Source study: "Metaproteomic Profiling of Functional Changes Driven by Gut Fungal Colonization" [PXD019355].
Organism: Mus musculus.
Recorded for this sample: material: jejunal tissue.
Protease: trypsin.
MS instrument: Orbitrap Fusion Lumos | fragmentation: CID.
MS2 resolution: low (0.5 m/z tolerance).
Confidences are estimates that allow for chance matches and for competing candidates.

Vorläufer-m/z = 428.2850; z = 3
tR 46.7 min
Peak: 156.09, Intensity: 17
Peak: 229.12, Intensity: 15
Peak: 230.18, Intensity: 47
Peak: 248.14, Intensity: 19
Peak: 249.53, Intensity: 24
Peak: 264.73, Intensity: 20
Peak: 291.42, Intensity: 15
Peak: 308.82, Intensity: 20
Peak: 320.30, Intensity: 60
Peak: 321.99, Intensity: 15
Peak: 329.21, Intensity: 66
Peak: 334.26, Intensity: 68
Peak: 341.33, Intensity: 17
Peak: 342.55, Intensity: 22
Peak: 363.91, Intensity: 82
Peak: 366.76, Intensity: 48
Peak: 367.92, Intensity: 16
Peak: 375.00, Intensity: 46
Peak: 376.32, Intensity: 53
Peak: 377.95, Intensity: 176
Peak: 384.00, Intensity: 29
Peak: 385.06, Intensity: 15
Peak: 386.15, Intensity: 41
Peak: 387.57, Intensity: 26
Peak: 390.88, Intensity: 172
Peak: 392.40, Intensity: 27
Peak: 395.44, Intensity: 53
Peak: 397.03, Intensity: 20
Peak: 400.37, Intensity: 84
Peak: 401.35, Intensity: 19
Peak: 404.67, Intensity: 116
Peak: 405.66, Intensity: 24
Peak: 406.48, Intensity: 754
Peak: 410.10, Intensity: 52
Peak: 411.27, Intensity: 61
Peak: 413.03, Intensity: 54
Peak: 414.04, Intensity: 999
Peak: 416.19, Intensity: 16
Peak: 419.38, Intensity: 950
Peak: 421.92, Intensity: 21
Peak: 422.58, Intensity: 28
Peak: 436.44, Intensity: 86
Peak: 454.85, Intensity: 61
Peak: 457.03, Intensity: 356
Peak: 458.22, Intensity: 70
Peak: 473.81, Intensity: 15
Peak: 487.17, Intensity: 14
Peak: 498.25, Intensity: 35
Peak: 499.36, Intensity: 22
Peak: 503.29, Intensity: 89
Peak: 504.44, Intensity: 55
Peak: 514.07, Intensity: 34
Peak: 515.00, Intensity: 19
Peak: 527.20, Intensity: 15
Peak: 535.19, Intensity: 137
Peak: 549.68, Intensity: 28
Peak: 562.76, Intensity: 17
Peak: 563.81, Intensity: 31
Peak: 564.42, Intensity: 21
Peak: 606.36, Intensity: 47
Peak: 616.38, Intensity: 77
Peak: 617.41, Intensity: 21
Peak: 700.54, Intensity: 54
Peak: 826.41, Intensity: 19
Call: VK[TMT6plex]PLLQVTR - very likely
Molecular formula: C56[13C]4H108N15[15N]O14
Error: -0.3 ppm
Explained intensity: 36%
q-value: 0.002
Observed mass: 1281.833 Da
Interpreted peaks:
- y5(2+), 308.82
- b4(2+), 334.26
- b5(2+), 390.88
- y7-H2O(2+), 404.67
- y7(2+), 414.04
- b6(2+), 454.85
- b2, 457.03
- b2 iso1, 458.22
- y4, 503.29
- y5, 616.38
- y5 iso1, 617.41